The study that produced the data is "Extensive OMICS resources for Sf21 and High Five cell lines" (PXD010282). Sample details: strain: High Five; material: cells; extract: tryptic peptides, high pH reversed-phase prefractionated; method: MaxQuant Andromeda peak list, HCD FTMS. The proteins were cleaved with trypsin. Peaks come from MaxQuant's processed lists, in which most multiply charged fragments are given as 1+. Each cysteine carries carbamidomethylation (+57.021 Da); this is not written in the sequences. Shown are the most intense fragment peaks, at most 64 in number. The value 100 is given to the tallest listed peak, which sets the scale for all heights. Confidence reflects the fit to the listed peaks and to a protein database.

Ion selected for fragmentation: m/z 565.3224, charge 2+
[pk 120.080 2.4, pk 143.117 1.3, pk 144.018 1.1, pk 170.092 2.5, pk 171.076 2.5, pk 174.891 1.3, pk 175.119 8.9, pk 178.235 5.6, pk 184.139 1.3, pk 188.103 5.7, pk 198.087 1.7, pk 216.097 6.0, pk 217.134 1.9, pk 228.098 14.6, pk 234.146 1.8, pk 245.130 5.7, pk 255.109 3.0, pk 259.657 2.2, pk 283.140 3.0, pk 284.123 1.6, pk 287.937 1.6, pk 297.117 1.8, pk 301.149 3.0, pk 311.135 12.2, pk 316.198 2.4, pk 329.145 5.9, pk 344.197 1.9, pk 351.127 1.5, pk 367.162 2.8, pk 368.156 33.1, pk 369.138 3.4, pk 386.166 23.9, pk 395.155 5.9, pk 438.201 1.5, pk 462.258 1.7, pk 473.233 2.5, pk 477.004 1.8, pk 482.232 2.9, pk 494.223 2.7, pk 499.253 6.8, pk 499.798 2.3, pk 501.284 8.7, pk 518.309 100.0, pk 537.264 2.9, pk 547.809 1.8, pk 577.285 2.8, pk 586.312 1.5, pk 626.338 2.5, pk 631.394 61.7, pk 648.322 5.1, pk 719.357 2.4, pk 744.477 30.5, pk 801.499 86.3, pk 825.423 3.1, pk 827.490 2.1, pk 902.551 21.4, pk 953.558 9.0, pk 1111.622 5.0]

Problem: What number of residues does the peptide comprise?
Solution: The peptide is 10 residues long.

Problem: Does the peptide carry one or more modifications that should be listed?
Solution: Yes. What should be reported: acetylation on the N-terminus.

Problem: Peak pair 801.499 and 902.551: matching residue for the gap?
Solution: A difference of 101.052 is observed; it matches threonine (T), residue mass 101.048.

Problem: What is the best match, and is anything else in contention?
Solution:
1. (ac)-ANTGLLPFVR 0.99

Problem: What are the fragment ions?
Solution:
- 120.080: imm. F
- 175.119: y1+
- 188.103: int. NT-CO
- 198.087: int. NT-H2O
- 216.097: int. NT
- 217.134: int. PF-CO
- 228.098: b2+
- 245.130: int. PF
- 301.149: a3+
- 311.135: b3-H2O+
- 316.198: y5++
- 329.145: b3+
- 344.197: int. PFV
- 368.156: b4-H2O+
- 369.138: b4-NH3+
- 386.166: b4+
- 499.253: b5+
- 499.798: y9-H2O++
- 501.284: y4-NH3+
- 518.309: y4+
- 631.394: y5+
- 744.477: y6+
- 801.499: y7+
- 902.551: y8+

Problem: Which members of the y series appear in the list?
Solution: y1, y4, y5, y6, y7 and y8.

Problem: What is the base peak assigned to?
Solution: What appears at m/z 518.309 is y4+, namely the last 4 residues (PFVR), charge 1+.

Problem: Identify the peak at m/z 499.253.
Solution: The ion observed at m/z 499.253 is b5+. It represents the first 5 residues (ANTGL), charge 1+.

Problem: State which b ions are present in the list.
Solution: b2, b3, b4 and b5.